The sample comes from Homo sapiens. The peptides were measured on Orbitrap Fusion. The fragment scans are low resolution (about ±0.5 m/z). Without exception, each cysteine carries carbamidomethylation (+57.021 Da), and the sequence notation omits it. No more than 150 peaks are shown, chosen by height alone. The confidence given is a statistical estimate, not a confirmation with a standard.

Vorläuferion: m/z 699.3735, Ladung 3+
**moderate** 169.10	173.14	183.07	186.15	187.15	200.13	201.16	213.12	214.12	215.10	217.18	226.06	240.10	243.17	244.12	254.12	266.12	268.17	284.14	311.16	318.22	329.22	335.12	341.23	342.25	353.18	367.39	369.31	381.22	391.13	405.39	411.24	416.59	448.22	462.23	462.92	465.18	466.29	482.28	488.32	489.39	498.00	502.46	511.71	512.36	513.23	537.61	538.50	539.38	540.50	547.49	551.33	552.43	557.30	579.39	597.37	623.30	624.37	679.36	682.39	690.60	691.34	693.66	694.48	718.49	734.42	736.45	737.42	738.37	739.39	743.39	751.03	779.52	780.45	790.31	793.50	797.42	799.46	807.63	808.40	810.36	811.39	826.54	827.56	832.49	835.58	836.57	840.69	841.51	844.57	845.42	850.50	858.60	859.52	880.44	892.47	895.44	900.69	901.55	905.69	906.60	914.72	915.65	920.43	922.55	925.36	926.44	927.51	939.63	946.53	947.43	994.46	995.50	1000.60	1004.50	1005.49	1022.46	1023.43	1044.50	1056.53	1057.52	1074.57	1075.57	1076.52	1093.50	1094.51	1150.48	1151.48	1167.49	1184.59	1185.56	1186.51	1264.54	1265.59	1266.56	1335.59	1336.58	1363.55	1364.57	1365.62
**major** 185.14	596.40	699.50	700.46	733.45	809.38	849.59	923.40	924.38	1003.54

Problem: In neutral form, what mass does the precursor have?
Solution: A neutral mass of 2095.099 Da follows from (m/z − 1.00728) × 3.

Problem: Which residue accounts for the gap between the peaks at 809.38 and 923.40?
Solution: Taking the difference yields 114.02, in agreement with asparagine (N), residue mass 114.04.

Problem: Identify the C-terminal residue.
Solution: Lysine [K].

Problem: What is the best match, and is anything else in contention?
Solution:
1. IMR[+10.0083]PDDANVAGNVHGGTILK[+8.0142] [high, 99%]

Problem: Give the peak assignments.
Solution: 217.18 -> a2, 268.17 -> y2, 367.39 -> y7++, 381.22 -> y3, 411.24 -> b3, 462.23 -> b8++, 482.28 -> y4, 502.46 -> y10++, 511.71 -> b9++, 539.38 -> y5, 540.50 -> y5 isotope, 547.49 -> b10++, 596.40 -> y6, 597.37 -> y6 isotope, 623.30 -> b5, 624.37 -> b5 isotope, 682.39 -> b13++, 693.66 -> p-H2O+++, 733.45 -> y7, 734.42 -> y7 isotope, 738.37 -> b6, 739.39 -> b6 isotope, 751.03 -> b14++, 779.52 -> b15++, 809.38 -> b7, 810.36 -> b7 isotope, 832.49 -> y8, 849.59 -> b17-H2O++, 858.60 -> b17++, 923.40 -> b8, 924.38 -> b8 isotope, 946.53 -> y9, 994.46 -> a9, 1003.54 -> y10, 1022.46 -> b9, 1023.43 -> b9 isotope, 1074.57 -> y11, 1075.57 -> y11 isotope, 1093.50 -> b10, 1094.51 -> b10 isotope, 1150.48 -> b11, 1151.48 -> b11 isotope, 1264.54 -> b12, 1265.59 -> b12 isotope, 1363.55 -> b13, 1364.57 -> b13 isotope

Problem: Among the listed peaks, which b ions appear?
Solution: b3, b5, b6, b7, b8, b9, b10, b11, b12, b13, b14, b15 and b17.

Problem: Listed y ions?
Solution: y2, y3, y4, y5, y6, y7, y8, y9, y10 and y11.

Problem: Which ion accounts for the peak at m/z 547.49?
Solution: m/z 547.49 = b10++; the first 10 residues (IMRPDDANVA), charge 2+.